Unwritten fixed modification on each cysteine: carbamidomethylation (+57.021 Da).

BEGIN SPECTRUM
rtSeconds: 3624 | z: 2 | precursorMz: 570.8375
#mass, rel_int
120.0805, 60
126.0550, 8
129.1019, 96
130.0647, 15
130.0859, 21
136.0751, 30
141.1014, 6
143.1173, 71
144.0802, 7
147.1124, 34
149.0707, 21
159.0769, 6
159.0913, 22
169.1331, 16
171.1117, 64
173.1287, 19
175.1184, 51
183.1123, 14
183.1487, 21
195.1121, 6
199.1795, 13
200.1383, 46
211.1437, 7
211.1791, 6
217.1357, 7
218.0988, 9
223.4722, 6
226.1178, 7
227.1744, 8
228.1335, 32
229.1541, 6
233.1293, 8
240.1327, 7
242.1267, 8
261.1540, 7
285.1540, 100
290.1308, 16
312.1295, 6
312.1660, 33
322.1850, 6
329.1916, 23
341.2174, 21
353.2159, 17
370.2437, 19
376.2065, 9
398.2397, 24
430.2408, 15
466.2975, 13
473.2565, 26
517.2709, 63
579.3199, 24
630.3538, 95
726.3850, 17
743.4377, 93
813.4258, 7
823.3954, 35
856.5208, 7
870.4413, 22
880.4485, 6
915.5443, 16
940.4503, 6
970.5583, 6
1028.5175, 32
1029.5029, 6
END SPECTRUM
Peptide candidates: {"GINILISTPGR": 0.99}
Modified residues: none | Molecular formula: C50H89N15O15 | Calculated mass: 1139.6663 Da | Mass error: -5.1 ppm | Intensity explained: 51% | Species: Mus musculus | Observed mass: 1139.660 Da
Identified fragments:
| m/z | ion |
|---|---|
| 143.1173 | a2 |
| 171.1117 | b2 |
| 175.1184 | y1 |
| 199.1795 | internal-IL-CO |
| 200.1383 | internal-IN-CO |
| 227.1744 | internal-IL |
| 228.1335 | internal-IN |
| 285.1540 | b3 |
| 312.1660 | y3-NH3 |
| 329.1916 | y3 |
| 341.2174 | internal-INI |
| 370.2437 | a4 |
| 398.2397 | b4 |
| 430.2408 | y4 |
| 517.2709 | y5 |
| 630.3538 | y6 |
| 743.4377 | y7 |
| 856.5208 | y8 |
| 970.5583 | y9 |
Likely also present: IGTGSFGTVFR (2+, m/z 571.30): y2 322.1850, y5 579.3199, y6 726.3850, y7 813.4258, y8 870.4413, y10 1028.5175

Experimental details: The sample derives from Mus musculus. Sample details: material: male germ cells; fraction: fraction 5. The protease here was trypsin. Mass spectrometer: Q Exactive HF. Fragmentation method: HCD.